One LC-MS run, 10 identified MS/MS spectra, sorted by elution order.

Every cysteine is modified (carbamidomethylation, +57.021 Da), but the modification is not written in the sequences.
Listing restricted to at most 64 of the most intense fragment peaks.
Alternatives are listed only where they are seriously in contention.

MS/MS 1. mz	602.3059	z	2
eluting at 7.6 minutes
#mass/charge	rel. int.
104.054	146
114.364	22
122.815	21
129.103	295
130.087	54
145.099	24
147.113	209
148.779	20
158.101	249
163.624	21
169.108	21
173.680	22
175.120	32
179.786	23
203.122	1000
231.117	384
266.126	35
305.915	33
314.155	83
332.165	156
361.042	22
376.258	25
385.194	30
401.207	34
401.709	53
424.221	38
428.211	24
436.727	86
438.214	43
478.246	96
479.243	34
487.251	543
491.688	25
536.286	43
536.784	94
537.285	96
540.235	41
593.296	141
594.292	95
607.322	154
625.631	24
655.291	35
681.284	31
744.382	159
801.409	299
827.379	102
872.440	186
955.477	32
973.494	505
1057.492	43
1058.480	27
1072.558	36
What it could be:
1. MVTAGHACTKK (prob. 0.99)
Modified residues: only the fixed ones | Chemical formula: C49H86N16O15S2 | Explained intensity: 82% | Backbone bonds with an ion: 9 of 10 | Order not shown by the fragments: T9-K10
Peaks accounted for:
| m/z | ion |
|---|---|
| 203.122 | a2 |
| 487.251 | y9(2+) |
| 973.494 | y9 |
| 231.117 | b2 |
| 801.409 | y7 |
| 129.103 | y1-H2O |
| 147.113 | y1 |
| 872.440 | y8 |
| 744.382 | y6 |
| 332.165 | b3 |
| 607.322 | y5 |
| 104.054 | imm(M) |
| 593.296 | prec-H2O(2+) |
| 478.246 | y9-H2O(2+) |
| 537.285 | y10(2+) M+1 |
| 536.784 | y10(2+) |
| 436.727 | y8(2+) |
| 314.155 | b3-H2O |
| 130.087 | y1-NH3 |
| 1057.492 | b10 |
| 536.286 | y4 |
| 1072.558 | y10 |
| 266.126 | internal AGH |
| 401.207 | y7(2+) |
| 955.477 | y9-H2O |
| 385.194 | b4-H2O |
| 376.258 | y3 |
| 428.211 | y8-NH3(2+) |

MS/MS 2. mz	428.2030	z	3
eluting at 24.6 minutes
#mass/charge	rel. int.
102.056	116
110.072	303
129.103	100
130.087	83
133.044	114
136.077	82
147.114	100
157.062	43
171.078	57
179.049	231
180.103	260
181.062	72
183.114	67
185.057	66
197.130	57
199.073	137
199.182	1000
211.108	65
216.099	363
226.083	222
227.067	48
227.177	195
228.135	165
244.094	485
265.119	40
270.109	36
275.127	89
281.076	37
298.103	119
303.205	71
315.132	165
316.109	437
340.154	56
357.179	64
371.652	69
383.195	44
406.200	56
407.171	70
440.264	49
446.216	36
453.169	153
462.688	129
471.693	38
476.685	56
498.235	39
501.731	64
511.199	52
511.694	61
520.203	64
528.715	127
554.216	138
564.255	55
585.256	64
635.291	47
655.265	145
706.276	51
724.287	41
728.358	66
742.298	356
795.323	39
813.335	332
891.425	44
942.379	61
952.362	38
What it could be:
1. LLNEASTTHHC (prob. 0.99)
Modified residues: only the fixed ones | Chemical formula: C52H83N17O19S | Explained intensity: 71% | Backbone bonds with an ion: 10 of 10 | Order not shown by the fragments: none
Peaks accounted for:
| m/z | ion |
|---|---|
| 199.182 | a2 |
| 244.094 | internal NE |
| 316.109 | y2 |
| 216.099 | internal NE-CO |
| 742.298 | y6 |
| 813.335 | y7 |
| 110.072 | imm(H) |
| 179.049 | y1 |
| 226.083 | internal NE-H2O |
| 227.177 | b2 |
| 228.135 | internal LN |
| 315.132 | internal NEA |
| 453.169 | y3 |
| 655.265 | y5 |
| 554.216 | y4 |
| 462.688 | y8-H2O(2+) |
| 528.715 | y9(2+) |
| 102.056 | imm(E) |
| 133.044 | imm(C(cam)) |
| 275.127 | internal HH |
| 407.171 | y7(2+) |
| 371.652 | y6(2+) |
| 357.179 | internal LNE |
| 520.203 | y9-NH3(2+) |
| 585.256 | y10(2+) |
| 942.379 | y8 |
| 724.287 | y6-H2O |
| 795.323 | y7-H2O |
| 471.693 | y8(2+) |

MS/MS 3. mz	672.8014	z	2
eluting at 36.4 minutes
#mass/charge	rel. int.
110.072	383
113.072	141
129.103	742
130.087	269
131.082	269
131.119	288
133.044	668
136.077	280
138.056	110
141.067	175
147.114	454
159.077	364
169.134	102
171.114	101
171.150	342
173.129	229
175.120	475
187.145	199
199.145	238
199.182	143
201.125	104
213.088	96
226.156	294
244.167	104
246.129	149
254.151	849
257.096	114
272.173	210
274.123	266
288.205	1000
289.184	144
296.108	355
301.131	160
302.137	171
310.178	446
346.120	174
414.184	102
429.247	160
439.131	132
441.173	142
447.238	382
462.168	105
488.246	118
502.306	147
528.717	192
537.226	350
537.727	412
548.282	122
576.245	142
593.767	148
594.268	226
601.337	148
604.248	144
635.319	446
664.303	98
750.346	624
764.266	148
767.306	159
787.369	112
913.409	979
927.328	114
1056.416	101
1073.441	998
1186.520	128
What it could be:
1. GTICYDSTHYK (prob. 0.99)
Modified residues: only the fixed ones | Chemical formula: C58H85N15O20S | Explained intensity: 60% | Backbone bonds with an ion: 9 of 10 | Order not shown by the fragments: G1-T2
Peaks accounted for:
| m/z | ion |
|---|---|
| 1073.441 | y8 |
| 913.409 | y7 |
| 254.151 | b3-H2O |
| 129.103 | y1-H2O |
| 133.044 | imm(C(cam)) |
| 750.346 | y6 |
| 147.114 | y1 |
| 635.319 | y5 |
| 310.178 | y2 |
| 537.727 | y8(2+) M+1 |
| 110.072 | imm(H) |
| 447.238 | y3 |
| 159.077 | b2 |
| 537.226 | y8(2+) |
| 136.077 | imm(Y) |
| 130.087 | y1-NH3 |
| 131.082 | a2 |
| 274.123 | internal IC |
| 141.067 | b2-H2O |
| 301.131 | internal HY |
| 246.129 | internal IC-CO |
| 593.767 | y9(2+) |
| 441.173 | internal DSTH |
| 439.131 | internal CYD |
| 1186.520 | y9 |
| 548.282 | y4 |
| 244.167 | a3 |
| 414.184 | b4-H2O |
| 1056.416 | y8-NH3 |

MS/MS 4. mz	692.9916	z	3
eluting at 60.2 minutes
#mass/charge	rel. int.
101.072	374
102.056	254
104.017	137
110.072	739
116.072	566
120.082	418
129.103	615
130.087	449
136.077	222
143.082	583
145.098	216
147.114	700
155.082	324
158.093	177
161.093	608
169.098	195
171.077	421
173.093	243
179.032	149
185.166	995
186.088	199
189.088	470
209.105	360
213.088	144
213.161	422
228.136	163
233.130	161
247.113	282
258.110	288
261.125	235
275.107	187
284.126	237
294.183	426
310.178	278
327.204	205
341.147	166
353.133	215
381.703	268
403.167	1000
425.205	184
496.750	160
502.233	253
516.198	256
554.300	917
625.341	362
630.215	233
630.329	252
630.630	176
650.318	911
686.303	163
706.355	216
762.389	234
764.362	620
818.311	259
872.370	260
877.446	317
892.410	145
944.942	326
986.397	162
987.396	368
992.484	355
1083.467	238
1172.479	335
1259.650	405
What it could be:
1. STSSSCHAPAVTQ[Deamidated]HAPYFK (prob. 0.99)
Modified residues: deamidation on Q13 | Chemical formula: C90H133N25O30S | Explained intensity: 40% | Backbone bonds with an ion: 9 of 18 | Order not shown by the fragments: S1-T2, S3-A8, P9-A10, T12-Q13, P16-Y17
Peaks accounted for:
| m/z | ion |
|---|---|
| 554.300 | y4 |
| 110.072 | imm(H) |
| 147.114 | y1 |
| 129.103 | y1-H2O |
| 161.093 | a2 |
| 189.088 | b2 |
| 130.087 | y1-NH3 |
| 294.183 | y2 |
| 171.077 | b2-H2O |
| 120.082 | imm(F) |
| 1259.650 | y11 |
| 625.341 | y5 |
| 992.484 | y8 |
| 944.942 | y17(2+) |
| 258.110 | b3-H2O |
| 381.703 | y6(2+) |
| 818.311 | b8 |
| 630.329 | y11(2+) |
| 136.077 | imm(Y) |
| 986.397 | b10 |
| 496.750 | y8(2+) |

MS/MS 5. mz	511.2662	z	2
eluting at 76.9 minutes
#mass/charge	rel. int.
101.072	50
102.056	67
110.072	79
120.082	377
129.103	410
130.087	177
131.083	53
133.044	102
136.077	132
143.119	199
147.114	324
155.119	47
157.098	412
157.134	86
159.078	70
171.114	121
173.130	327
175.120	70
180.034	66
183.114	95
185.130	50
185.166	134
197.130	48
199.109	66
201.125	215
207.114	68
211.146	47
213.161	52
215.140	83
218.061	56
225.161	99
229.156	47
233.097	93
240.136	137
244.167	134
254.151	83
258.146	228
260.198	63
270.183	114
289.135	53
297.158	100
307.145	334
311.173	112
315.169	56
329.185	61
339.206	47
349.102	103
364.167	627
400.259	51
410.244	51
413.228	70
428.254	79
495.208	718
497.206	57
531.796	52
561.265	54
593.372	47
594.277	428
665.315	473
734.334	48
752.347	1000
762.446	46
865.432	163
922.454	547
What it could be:
1. VGLSAVMGCK (prob. 0.99)
Modified residues: only the fixed ones | Chemical formula: C42H76N12O13S2 | Explained intensity: 75% | Backbone bonds with an ion: 9 of 9 | Order not shown by the fragments: none
Peaks accounted for:
| m/z | ion |
|---|---|
| 752.347 | y7 |
| 495.208 | y4 |
| 364.167 | y3 |
| 922.454 | y9 |
| 665.315 | y6 |
| 594.277 | y5 |
| 157.098 | b2 |
| 129.103 | a2 |
| 307.145 | y2 |
| 173.130 | internal LS-CO |
| 147.114 | y1 |
| 258.146 | internal GLS |
| 201.125 | internal LS |
| 143.119 | internal GL-CO |
| 130.087 | y1-NH3 |
| 865.432 | y8 |
| 240.136 | internal GLS-H2O |
| 171.114 | internal GL |
| 270.183 | b3 |
| 349.102 | internal MGC |
| 133.044 | imm(C(cam)) |
| 183.114 | internal LS-H2O |
| 428.254 | b5 |
| 159.078 | internal SA |
| 329.185 | internal GLSA |
| 218.061 | internal GC |
| 289.135 | y2-H2O |
| 131.083 | internal SA-CO |
| 400.259 | a5 |
| 410.244 | b5-H2O |
| 734.334 | y7-H2O |
| 339.206 | b4-H2O |

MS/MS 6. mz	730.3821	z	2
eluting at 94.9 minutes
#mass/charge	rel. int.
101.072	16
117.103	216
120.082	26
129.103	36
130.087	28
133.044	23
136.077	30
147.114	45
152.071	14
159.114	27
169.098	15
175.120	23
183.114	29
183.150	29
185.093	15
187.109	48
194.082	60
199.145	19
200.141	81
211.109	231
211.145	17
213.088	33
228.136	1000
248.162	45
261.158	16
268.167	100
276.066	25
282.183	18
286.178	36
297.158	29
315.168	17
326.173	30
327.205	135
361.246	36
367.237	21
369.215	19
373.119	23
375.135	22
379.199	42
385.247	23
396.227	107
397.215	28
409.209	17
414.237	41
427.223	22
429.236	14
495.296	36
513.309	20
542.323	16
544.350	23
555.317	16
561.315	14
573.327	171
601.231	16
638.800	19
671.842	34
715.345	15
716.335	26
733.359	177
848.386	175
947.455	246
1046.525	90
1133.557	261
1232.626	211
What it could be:
1. VQVSVVDCPDLTK (prob. 0.99)
Modified residues: only the fixed ones | Chemical formula: C62H106N16O22S | Explained intensity: 84% | Backbone bonds with an ion: 10 of 12 | Order not shown by the fragments: V1-Q2, P9-D10
Peaks accounted for:
| m/z | ion |
|---|---|
| 228.136 | b2 |
| 1133.557 | y10 |
| 947.455 | y8 |
| 211.109 | b2-NH3 |
| 1232.626 | y11 |
| 733.359 | y6 |
| 848.386 | y7 |
| 573.327 | y5 |
| 327.205 | b3 |
| 396.227 | b4-H2O |
| 268.167 | internal VSV-H2O |
| 1046.525 | y9 |
| 200.141 | a2 |
| 187.109 | internal VS |
| 248.162 | y2 |
| 147.114 | y1 |
| 414.237 | b4 |
| 495.296 | b5-H2O |
| 286.178 | internal VSV |
| 129.103 | y1-H2O |
| 361.246 | y3 |
| 671.842 | y12-H2O(2+) |
| 213.088 | internal PD |
| 326.173 | internal PDL |
| 297.158 | internal QVS-H2O |
| 130.087 | y1-NH3 |
| 159.114 | internal VS-CO |
| 716.335 | y6-NH3 |
| 276.066 | internal DC |
| 373.119 | internal DCP |
| 385.247 | internal VSVV |
| 133.044 | imm(C(cam)) |
| 375.135 | internal VDC |
| 427.223 | internal PDLT |
| 513.309 | b5 |
| 199.145 | internal VV |
| 315.168 | internal QVS |
| 101.072 | imm(Q) |
| 555.317 | y5-H2O |
| 715.345 | y6-H2O |
| 169.098 | internal VS-H2O |
| 185.093 | internal PD-CO |

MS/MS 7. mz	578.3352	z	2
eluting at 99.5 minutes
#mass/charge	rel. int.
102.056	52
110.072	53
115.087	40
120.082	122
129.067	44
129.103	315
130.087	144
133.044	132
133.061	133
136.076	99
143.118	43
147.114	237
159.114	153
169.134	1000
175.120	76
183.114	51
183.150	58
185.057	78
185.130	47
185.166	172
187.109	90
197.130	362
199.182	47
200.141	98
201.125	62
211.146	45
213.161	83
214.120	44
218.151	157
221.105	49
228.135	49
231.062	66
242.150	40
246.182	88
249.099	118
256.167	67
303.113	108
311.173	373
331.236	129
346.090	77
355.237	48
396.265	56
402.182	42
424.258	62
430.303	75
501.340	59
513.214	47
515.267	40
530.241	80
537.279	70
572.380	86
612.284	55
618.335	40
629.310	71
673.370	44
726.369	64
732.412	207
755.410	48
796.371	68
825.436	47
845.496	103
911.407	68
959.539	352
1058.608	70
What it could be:
1. PVNLCAAVLAK (prob. 0.99)
Modified residues: only the fixed ones | Chemical formula: C51H90N14O14S | Explained intensity: 68% | Backbone bonds with an ion: 10 of 10 | Order not shown by the fragments: none
Peaks accounted for:
| m/z | ion |
|---|---|
| 169.134 | a2 |
| 311.173 | b3 |
| 197.130 | b2 |
| 959.539 | y9 |
| 129.103 | y1-H2O |
| 147.114 | y1 |
| 732.412 | y7 |
| 185.166 | internal VL-CO |
| 218.151 | y2 |
| 130.087 | y1-NH3 |
| 133.044 | imm(C(cam)) |
| 331.236 | y3 |
| 303.113 | internal CAA |
| 845.496 | y8 |
| 200.141 | y2-H2O |
| 572.380 | y6 |
| 213.161 | internal VL |
| 430.303 | y4 |
| 1058.608 | y10 |
| 726.369 | b7 |
| 424.258 | b4 |
| 201.125 | y2-NH3 |
| 501.340 | y5 |
| 396.265 | a4 |
| 228.135 | internal NL |
| 355.237 | internal AAVL |
| 825.436 | b8 |
| 185.130 | internal LA |
| 214.120 | internal VN |
| 402.182 | internal CAAV |
| 242.150 | internal AAV |

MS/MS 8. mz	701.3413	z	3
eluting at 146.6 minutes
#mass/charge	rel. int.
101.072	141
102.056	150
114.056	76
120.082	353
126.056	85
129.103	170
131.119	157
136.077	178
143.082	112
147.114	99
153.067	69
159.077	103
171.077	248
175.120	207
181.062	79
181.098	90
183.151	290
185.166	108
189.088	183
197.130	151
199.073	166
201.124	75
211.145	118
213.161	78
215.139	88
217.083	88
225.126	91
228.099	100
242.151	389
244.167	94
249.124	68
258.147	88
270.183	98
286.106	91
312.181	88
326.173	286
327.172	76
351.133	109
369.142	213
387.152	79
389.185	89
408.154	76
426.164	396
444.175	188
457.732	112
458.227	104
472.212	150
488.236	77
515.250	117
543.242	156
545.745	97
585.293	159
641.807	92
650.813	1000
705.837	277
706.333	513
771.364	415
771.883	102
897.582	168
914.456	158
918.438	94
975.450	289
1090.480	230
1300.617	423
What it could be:
1. ESSTGVLQPLDGFGELCHR (prob. 0.99)
Modified residues: only the fixed ones | Chemical formula: C89H140N26O31S | Explained intensity: 67% | Backbone bonds with an ion: 10 of 18 | Order not shown by the fragments: E1-S2, S3-Q8, P9-L10, G14-E15
Peaks accounted for:
| m/z | ion |
|---|---|
| 650.813 | y11(2+) |
| 706.333 | y12-NH3(2+) |
| 1300.617 | y11 |
| 771.364 | y6 |
| 242.151 | internal LQ |
| 120.082 | imm(F) |
| 183.151 | internal PL-CO |
| 975.450 | y8 |
| 326.173 | internal PLD |
| 705.837 | y12-H2O(2+) |
| 1090.480 | y9 |
| 175.120 | y1 |
| 444.175 | b5-H2O |
| 189.088 | a2 |
| 199.073 | b2-H2O |
| 585.293 | y4 |
| 543.242 | b6-H2O |
| 102.056 | a1 |
| 472.212 | y3 |
| 101.072 | imm(Q) |
| 211.145 | internal PL |
| 185.166 | internal VL-CO |
| 159.077 | internal TG |
| 228.099 | y3-NH3(2+) |
| 270.183 | internal GVL |
| 545.745 | y9(2+) |
| 918.438 | y7 |
| 641.807 | y11-H2O(2+) |
| 286.106 | b3-H2O |
| 258.147 | internal TGV |
| 217.083 | b2 |
| 312.181 | y2 |
| 387.152 | b4-H2O |
| 213.161 | internal VL |
| 488.236 | y8(2+) |

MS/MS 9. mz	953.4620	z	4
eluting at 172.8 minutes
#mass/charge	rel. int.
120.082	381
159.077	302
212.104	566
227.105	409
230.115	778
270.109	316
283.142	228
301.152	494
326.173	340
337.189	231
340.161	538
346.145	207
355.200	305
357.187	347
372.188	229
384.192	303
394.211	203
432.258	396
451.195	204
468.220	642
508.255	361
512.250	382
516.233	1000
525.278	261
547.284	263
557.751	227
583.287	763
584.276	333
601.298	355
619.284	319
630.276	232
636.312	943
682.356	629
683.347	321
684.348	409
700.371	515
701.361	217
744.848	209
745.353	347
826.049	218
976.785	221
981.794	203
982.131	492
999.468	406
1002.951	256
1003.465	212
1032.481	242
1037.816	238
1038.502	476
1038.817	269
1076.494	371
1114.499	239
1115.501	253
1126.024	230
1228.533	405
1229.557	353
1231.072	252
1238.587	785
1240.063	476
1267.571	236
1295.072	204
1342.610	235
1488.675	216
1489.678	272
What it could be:
1. SAAATQAVPAPNQQPEVFCNQIFINN[Deamidated]EWHDAVSR (prob. 0.90)
Modified residues: deamidation on N26 | Chemical formula: C166H248N48O54S | Explained intensity: 68% | Backbone bonds with an ion: 14 of 33 | Order not shown by the fragments: S1-A2, T5-A7, P9-A10, P11-Q14, P15-I22, F23-I24, E27-W28, A31-R34
Peaks accounted for:
| m/z | ion |
|---|---|
| 636.312 | internal PAPNQQ |
| 1238.587 | y20(2+) |
| 230.115 | b3 |
| 583.287 | b7-H2O |
| 468.220 | internal PNQQ |
| 682.356 | b8-H2O |
| 212.104 | b3-H2O |
| 340.161 | internal PNQ |
| 700.371 | b8 |
| 301.152 | b4 |
| 982.131 | y24(3+) M+1 |
| 684.348 | y6 |
| 227.105 | internal PE |
| 999.468 | y8 |
| 1228.533 | y10 |
| 432.258 | y4 |
| 512.250 | b6-H2O |
| 120.082 | imm(F) |
| 508.255 | internal PAPNQ |
| 601.298 | b7 |
| 1229.557 | y20-H2O(2+) |
| 745.353 | y12(2+) M+1 |
| 326.173 | internal PEV |
| 584.276 | b7-NH3 |
| 683.347 | b8-NH3 |
| 384.192 | b5-H2O |
| 159.077 | b2 |
| 1489.678 | y12 M+1 |
| 547.284 | y5 |
| 1115.501 | y9 M+1 |
| 1114.499 | y9 |
| 1037.816 | y26(3+) |
| 372.188 | internal AATQ |
| 283.142 | b4-H2O |
| 557.751 | y9(2+) |
| 826.049 | y20(3+) |
| 1488.675 | y12 |
| 744.848 | y12(2+) |
| 981.794 | y24(3+) |

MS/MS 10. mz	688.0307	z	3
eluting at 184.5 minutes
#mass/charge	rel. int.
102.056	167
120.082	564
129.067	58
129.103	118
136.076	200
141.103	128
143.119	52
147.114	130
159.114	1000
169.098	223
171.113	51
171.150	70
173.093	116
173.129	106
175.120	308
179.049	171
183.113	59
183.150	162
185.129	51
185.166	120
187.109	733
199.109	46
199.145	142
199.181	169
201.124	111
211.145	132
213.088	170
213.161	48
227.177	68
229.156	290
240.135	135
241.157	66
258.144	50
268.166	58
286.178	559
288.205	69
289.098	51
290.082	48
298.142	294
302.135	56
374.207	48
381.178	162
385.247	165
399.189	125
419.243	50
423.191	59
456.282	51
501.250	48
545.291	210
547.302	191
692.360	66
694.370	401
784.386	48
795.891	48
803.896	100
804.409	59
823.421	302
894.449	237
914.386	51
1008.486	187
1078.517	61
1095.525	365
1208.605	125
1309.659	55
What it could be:
1. SVVVAPAQ[Deamidated]TLSNAEFQMLR (prob. 0.99)
Modified residues: deamidation on Q8 | Chemical formula: C90H148N24O29S | Explained intensity: 69% | Backbone bonds with an ion: 15 of 18 | Order not shown by the fragments: S1-V2, P6-Q8
Peaks accounted for:
| m/z | ion |
|---|---|
| 159.114 | a2 |
| 187.109 | b2 |
| 120.082 | imm(F) |
| 286.178 | b3 |
| 694.370 | y5 |
| 1095.525 | y9 |
| 175.120 | y1 |
| 823.421 | y6 |
| 298.142 | internal PAQ[Deamidated] |
| 894.449 | y7 |
| 169.098 | b2-H2O |
| 547.302 | y4 |
| 1008.486 | y8 |
| 102.056 | imm(E) |
| 385.247 | b4 |
| 199.145 | internal VV |
| 240.135 | internal APA |
| 399.189 | internal PAQ[Deamidated]T |
| 1208.605 | y10 |
| 201.124 | internal LS |
| 173.129 | internal LS-CO |
| 803.896 | y14(2+) |
| 171.150 | internal VV-CO |
| 288.205 | y2 |
| 1078.517 | y9-NH3 |
| 183.113 | internal LS-H2O |
| 268.166 | b3-H2O |
| 302.135 | internal AQ[Deamidated]T |
| 1309.659 | y11 |
| 143.119 | internal VA-CO |
| 171.113 | internal VA |
| 456.282 | b5 |
| 419.243 | y3 |

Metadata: Taxon: Homo sapiens. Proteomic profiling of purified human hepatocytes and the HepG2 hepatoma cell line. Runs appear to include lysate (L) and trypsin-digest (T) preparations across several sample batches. Recorded for this sample: method: Q Exactive, LC-MS/MS. Frag. method: HCD.